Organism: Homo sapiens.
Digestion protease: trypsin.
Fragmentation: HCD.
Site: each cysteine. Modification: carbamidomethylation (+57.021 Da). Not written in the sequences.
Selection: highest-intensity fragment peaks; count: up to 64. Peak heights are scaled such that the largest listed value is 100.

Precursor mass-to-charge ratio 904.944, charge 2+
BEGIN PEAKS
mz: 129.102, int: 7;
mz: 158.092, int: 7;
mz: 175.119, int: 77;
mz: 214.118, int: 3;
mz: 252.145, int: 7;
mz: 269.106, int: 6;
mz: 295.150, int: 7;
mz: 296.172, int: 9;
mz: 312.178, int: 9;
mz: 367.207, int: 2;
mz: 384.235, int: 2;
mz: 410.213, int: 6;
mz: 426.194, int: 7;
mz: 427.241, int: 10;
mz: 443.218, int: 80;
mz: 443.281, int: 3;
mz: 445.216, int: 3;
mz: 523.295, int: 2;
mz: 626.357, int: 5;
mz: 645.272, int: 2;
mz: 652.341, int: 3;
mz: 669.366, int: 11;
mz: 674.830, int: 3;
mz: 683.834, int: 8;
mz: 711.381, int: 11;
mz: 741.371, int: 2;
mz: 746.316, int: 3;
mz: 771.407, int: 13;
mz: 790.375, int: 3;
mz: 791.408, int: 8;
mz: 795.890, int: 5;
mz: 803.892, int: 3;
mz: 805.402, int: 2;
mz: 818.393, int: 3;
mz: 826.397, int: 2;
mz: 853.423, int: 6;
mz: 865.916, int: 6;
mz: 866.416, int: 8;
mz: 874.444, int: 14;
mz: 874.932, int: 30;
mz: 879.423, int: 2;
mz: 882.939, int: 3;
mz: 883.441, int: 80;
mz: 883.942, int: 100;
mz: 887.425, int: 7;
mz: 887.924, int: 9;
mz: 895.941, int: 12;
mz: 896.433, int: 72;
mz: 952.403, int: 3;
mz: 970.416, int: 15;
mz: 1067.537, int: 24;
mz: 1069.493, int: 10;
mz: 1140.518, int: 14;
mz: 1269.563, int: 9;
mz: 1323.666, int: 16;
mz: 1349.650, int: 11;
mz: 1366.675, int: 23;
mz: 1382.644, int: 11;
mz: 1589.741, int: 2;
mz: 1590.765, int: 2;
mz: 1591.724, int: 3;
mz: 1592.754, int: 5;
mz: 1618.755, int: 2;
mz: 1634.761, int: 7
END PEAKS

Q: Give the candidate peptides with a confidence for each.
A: [Carbamyl]-AVGRLEAVSHTSDMHR (prob. 99%)

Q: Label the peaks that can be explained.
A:
158.092 y1-NH3
175.119 y1
214.118 b2
269.106 internal-MH
295.150 y2-NH3
312.178 y2
410.213 b4-NH3
426.194 y3-NH3
427.241 b4
443.218 y3
523.295 b5-NH3
645.272 y5
652.341 b6-NH3
669.366 b6
674.830 b13-H2O++
683.834 b13++
746.316 y6
895.941 prec-H2O++
896.433 prec-NH3++
952.403 y8-H2O
970.416 y8
1069.493 y9
1140.518 y10
1269.563 y11
1349.650 b13-NH3
1366.675 b13
1382.644 y12
1634.761 b15

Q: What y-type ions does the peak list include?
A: y1, y2, y3, y5, y6, y8, y9, y10, y11 and y12.

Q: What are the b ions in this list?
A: b2, b4, b6, b13 and b15.